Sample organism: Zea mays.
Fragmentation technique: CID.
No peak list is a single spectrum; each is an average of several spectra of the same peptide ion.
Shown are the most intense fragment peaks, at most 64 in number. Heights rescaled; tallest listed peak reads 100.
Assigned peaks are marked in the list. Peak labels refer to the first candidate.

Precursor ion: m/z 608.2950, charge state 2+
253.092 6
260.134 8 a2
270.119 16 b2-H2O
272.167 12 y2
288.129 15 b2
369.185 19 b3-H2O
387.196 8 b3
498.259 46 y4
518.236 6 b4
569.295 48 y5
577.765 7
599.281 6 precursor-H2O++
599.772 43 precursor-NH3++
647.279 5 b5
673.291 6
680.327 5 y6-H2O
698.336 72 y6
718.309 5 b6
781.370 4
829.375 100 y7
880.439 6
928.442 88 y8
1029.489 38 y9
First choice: WTVMEAPEPR
Certainty: 99%
PTMs: none
Calculated mass: 1214.5754 Da
Share of listed intensity explained: 95%
Bond coverage: 7 of 9